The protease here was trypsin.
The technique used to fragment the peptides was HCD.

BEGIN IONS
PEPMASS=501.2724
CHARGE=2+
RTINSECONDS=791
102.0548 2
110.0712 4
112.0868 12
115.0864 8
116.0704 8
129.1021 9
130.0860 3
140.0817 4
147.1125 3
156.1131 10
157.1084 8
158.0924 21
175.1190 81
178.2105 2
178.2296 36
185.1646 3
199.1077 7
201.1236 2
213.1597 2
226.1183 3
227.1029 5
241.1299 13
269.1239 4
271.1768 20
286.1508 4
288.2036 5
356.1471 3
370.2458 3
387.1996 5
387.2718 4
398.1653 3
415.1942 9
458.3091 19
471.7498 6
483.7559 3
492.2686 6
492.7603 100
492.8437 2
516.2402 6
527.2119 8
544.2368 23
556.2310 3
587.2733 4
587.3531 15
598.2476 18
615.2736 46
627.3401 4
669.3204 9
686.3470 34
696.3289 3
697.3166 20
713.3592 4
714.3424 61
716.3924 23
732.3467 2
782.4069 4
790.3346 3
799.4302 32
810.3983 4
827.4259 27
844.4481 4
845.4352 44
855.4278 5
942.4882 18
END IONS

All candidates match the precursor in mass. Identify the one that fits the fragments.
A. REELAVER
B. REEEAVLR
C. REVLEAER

The answer is REEEAVLR, option B. Matched b and y ions per candidate: 7 for A, 13 for B and 6 for C.

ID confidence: 0.99
Interpreted peaks: immonium E at 102.0548, immonium R-NH3 at 112.0868, y(1)-H2O at 157.1084, y(1)-NH3 at 158.0924, y(1) at 175.1190, internal VL-CO at 185.1646, internal VL at 213.1597, b(2)-NH3 at 269.1239, y(2)-NH3 at 271.1768, b(2) at 286.1508, y(2) at 288.2036, y(3)-NH3 at 370.2458, a(3) at 387.1996, y(3) at 387.2718, b(3)-NH3 at 398.1653, b(3) at 415.1942, y(4) at 458.3091, parent-H2O²⁺ at 492.2686, parent-NH3²⁺ at 492.7603, a(4) at 516.2402, b(4)-NH3 at 527.2119, b(4) at 544.2368, y(5) at 587.3531, b(5)-NH3 at 598.2476, b(5) at 615.2736, a(6) at 686.3470, b(6)-H2O at 696.3289, b(6)-NH3 at 697.3166, b(6) at 714.3424, y(6) at 716.3924, a(7) at 799.4302, b(7)-NH3 at 810.3983, b(7) at 827.4259, y(7) at 845.4352